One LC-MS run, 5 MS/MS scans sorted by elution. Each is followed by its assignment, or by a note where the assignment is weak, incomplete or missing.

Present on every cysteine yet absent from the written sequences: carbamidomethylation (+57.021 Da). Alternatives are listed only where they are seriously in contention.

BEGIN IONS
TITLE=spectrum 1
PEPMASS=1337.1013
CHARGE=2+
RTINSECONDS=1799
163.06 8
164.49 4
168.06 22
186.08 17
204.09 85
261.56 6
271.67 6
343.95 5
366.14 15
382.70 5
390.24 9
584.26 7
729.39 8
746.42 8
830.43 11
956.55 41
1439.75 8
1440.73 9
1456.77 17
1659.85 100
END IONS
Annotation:
390.24: y3 +SKR
746.42: y7
956.55: y9 +PI
729.39: y7-NH3
168.06: oxonium HexNAc-2H2O
186.08: oxonium HexNAc-H2O
204.09: oxonium HexNAc
366.14: oxonium HexHexNAc
830.43: Y1++
1456.77: Y0
1659.85: Y1
Top candidate: LN[Glycan:HexNAc2Hex5]GTDPIVAADSKR, 0.90
Mods: an N-glycan of composition HexNAc2Hex5 on N2
Precursor mass error: -1.1 ppm
Measured neutral mass: 2672.188 Da

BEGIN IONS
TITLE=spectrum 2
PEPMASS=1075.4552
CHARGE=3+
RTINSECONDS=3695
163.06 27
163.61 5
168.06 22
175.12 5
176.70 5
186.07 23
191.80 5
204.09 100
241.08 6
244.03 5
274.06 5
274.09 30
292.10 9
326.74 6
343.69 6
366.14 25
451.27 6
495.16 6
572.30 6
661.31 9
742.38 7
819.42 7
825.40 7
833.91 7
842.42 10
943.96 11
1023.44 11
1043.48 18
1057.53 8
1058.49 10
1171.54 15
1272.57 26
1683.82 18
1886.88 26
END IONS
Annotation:
175.12: y1 +R
451.27: y3 +YL
742.38: y5 +QY
1043.48: y8 +GED
1171.54: y9 +Q
1272.57: y10 +T
168.06: oxonium HexNAc-2H2O
186.07: oxonium HexNAc-H2O
204.09: oxonium HexNAc
366.14: oxonium HexHexNAc
842.42: Y0++
943.96: Y1++
1683.82: Y0
1886.88: Y1
Top candidate: LANLTQGEDQYYLR, glycosylated (about 1541 Da of glycan, composition uncertain), 0.90
Measured neutral mass: 3223.344 Da

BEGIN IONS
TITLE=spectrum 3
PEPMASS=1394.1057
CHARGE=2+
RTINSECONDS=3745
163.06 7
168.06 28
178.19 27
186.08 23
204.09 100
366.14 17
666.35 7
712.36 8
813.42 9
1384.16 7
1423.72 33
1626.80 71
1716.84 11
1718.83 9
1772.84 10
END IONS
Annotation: none
Top candidate: not identified
Measured neutral mass: 2786.197 Da

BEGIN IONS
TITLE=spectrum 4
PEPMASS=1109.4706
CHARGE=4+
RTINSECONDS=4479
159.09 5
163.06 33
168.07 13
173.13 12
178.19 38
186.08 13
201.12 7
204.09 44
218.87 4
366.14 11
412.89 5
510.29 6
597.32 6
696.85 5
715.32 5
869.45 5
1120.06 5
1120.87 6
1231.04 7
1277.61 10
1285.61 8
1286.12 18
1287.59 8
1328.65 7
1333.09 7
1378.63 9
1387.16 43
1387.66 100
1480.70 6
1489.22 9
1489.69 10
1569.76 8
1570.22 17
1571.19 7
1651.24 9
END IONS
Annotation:
510.29: y4
597.32: y5 +S
201.12: b2 +SL
1480.70: b12
173.13: a2
168.07: oxonium HexNAc-2H2O
186.08: oxonium HexNAc-H2O
204.09: oxonium HexNAc
366.14: oxonium HexHexNAc
1285.61: Y0++
1387.16: Y1++
1569.76: Y3++
159.09: Imm-W
1286.12: Y0++ M+1
1387.66: Y1++ M+1
Top candidate: SLLWTETFMNKENQN[Glycan:HexNAc2Hex9]HSYSLK, 0.90
Mods: an N-glycan of composition HexNAc2Hex9 on N15
Precursor mass error: -1.8 ppm
Measured neutral mass: 4433.853 Da

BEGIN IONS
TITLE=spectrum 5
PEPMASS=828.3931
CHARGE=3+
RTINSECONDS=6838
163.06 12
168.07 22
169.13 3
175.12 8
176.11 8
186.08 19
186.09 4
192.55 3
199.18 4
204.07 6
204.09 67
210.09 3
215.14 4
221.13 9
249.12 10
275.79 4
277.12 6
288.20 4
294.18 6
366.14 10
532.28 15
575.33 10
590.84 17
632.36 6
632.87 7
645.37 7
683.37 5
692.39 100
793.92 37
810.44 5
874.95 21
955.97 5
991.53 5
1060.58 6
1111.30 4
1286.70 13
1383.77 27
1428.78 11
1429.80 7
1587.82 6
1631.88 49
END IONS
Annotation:
175.12: y1 +R
288.20: y2 +L
575.33: y4 +TW
590.84: y10++
249.12: b2 +FT
632.36: y11-H2O++
221.13: a2
168.07: oxonium HexNAc-2H2O
186.08: oxonium HexNAc-H2O
204.09: oxonium HexNAc
366.14: oxonium HexHexNAc
1428.78: Y0
1631.88: Y1
294.18: int PPV
632.87: y11-H2O++ M+1
Top candidate: FTPPVVN[Glycan:HexNAc2Hex4]VTWLR, 0.90
Mods: an N-glycan of composition HexNAc2Hex4 on N7
Precursor mass error: -2.0 ppm
Measured neutral mass: 2482.157 Da

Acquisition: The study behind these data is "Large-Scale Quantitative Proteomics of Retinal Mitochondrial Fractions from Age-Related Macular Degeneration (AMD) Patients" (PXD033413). In terms of species, the sample is from Homo sapiens. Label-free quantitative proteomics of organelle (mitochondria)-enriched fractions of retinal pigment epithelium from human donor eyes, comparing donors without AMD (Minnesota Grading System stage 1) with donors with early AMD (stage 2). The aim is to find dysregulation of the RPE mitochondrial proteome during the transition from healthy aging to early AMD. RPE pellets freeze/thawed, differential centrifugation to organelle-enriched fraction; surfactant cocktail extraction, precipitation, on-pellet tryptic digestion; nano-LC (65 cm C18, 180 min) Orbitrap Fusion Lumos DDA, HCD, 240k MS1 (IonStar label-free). Sample details: material: retinal pigment epithelium, organelle-enriched fraction; clinical group: no AMD (Minnesota Grading System stage 1). Digestion was done with trypsin. Source instrument: Orbitrap Fusion Lumos.